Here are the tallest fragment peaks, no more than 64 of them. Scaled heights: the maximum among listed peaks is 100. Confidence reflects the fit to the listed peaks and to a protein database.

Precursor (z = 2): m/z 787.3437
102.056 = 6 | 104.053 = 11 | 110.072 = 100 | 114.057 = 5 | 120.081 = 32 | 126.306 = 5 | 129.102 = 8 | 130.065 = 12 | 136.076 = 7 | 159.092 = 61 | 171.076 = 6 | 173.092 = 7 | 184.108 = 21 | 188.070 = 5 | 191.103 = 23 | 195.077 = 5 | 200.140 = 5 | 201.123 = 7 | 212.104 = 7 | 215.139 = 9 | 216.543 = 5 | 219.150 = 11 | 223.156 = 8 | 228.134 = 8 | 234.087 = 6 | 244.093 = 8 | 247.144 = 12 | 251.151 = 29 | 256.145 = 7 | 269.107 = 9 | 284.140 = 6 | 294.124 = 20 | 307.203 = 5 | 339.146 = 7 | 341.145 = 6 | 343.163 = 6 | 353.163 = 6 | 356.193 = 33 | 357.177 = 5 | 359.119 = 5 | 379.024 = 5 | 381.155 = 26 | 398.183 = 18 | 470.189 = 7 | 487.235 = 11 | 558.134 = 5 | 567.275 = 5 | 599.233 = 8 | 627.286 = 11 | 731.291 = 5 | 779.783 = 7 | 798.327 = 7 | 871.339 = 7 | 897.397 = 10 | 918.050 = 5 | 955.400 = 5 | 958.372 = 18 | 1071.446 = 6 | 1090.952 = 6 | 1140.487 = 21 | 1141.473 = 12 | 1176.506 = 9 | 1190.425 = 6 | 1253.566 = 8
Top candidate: NPWSMDENLMHIS
Confidence: more likely than not, 75%
Measured neutral mass: 1572.673 Da
Fragment matches: 356.19 -> y3 | 487.24 -> y4 | 1176.51 -> y10 | 212.10 -> b2 | 398.18 -> b3 | 731.29 -> b6 | 201.12 -> y2-H2O | 195.08 -> b2-NH3 | 381.16 -> b3-NH3 | 599.23 -> b5-NH3 | 184.11 -> a2 | 200.14 -> NL-CO internal | 223.16 -> HI-CO internal | 228.13 -> NL internal | 244.09 -> EN internal | 251.15 -> HI internal | 256.15 -> PW-CO internal | 269.11 -> MH internal | 284.14 -> PW internal | 357.18 -> ENL internal | 359.12 -> DEN internal | 102.06 -> E immonium | 104.05 -> M immonium | 110.07 -> H immonium | 159.09 -> W immonium

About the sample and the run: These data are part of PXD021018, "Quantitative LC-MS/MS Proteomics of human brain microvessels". Sample origin: Homo sapiens. Sample conditions: material: brain microvessels; extract: tryptic peptides (FASP). The enzyme used for digestion was trypsin. Mass spectrometer: Q Exactive HF. Fragmentation method: HCD.